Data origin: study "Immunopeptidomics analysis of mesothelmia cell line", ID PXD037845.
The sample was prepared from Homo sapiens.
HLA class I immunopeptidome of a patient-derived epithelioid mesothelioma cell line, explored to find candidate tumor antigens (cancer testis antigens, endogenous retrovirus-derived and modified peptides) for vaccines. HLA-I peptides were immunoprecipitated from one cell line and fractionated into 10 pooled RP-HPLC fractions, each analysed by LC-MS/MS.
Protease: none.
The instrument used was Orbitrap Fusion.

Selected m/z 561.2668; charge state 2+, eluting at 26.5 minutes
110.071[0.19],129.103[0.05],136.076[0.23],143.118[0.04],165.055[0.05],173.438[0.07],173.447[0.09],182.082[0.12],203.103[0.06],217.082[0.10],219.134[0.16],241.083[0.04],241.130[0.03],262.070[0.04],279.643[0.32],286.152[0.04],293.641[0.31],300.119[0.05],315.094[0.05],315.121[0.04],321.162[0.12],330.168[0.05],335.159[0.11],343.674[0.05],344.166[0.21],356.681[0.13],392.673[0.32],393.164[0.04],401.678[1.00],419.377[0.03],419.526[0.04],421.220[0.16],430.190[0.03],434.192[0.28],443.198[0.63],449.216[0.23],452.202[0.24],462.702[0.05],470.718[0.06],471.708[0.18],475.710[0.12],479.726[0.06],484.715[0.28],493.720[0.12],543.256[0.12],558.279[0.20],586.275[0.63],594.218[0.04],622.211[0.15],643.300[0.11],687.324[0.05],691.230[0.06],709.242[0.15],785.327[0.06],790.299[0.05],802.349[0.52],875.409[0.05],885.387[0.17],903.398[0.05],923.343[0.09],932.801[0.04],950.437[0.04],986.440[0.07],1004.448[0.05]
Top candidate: REYHTDTTV
Assignment confidence: 99%
Elemental formula: C47H72N14O18; Monoisotopic mass: 1120.5149 Da; Precursor error: +3.7 ppm; Share of listed intensity explained: 64%; Bond coverage: 7 of 8; Source protein: DNA topoisomerase 2-alpha (TOP2A, P11388)
Ion assignments: y2 219.134, b2 286.152, b3 449.216, b4 586.275, b4++ 293.641, b5 687.324, b5++ 344.166, b6 802.349, b6++ 401.678, b7 903.398, b7++ 452.202, b8 1004.448, b5-H2O++ 335.159, b6-NH3 785.327, b6-H2O++ 392.673, b6-NH3++ 393.164, b7-H2O 885.387, b7-H2O++ 443.198, b8-H2O 986.440, b8-H2O++ 493.720, a3 421.220, a4 558.279, int. TT 203.103, int. TD 217.082, H immonium 110.071, Y immonium 136.076